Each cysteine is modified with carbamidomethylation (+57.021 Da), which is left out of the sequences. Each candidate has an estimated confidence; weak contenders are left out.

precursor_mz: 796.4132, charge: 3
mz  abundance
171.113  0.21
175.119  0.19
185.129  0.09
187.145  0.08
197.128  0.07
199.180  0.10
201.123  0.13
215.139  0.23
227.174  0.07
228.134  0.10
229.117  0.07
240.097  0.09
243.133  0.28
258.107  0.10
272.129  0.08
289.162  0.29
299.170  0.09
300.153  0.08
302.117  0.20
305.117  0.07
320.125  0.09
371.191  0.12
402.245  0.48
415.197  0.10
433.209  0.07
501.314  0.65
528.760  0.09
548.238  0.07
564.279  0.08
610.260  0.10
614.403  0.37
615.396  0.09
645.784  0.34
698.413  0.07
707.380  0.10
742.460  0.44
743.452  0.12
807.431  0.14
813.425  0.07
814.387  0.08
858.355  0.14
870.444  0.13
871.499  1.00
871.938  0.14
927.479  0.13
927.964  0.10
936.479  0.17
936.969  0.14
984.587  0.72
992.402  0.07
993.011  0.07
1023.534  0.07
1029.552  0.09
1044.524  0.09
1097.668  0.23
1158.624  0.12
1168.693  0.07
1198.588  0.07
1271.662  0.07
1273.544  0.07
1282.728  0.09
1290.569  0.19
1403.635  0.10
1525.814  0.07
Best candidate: MSTIDGDNTGLNALIEQIVINR - 0.99
Modifications: none
Calculated mass: 2386.2162 Da
Precursor error: +0.6 ppm
Share of listed intensity explained: 71%
Bond coverage: 15 of 21
From protein: Glucosidase II subunit alpha (PSYICH_LOCUS11686, A0A9P0D693)
Protein positions: 805-826
Species: Psylliodes chrysocephalus
Order not shown by the fragments: M1-T3, G6-G10
Fragment assignments:
171.113,int. GL
175.119,y1+
185.129,int. AL
187.145,int. TI-CO
197.128,int. TI-H2O
199.180,int. LI-CO
201.123,int. ID-CO
215.139,int. TI
227.174,int. LI
228.134,int. LN
229.117,int. ID
240.097,int. EQ-H2O
243.133,int. IE
258.107,int. EQ
289.162,y2+
299.170,int. LNA
302.117,b3-H2O+
320.125,b3+
371.191,int. IEQ
402.245,y3+
415.197,b4-H2O+
433.209,b4+
501.314,y4+
548.238,b5+
614.403,y5+
698.413,y12++
742.460,y6+
871.499,y7+
984.587,y8+
992.402,b10+
1097.668,y9+
1168.693,y10+
1273.544,b13-NH3+
1282.728,y11+
1290.569,b13+
1403.635,b14+

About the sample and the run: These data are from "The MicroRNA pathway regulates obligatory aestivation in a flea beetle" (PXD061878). Source organism: Psylliodes chrysocephalus. The sample: material: whole body, adult females (pool of 4). The protease here was trypsin. The instrument was Q Exactive, and the fragmentation method was HCD.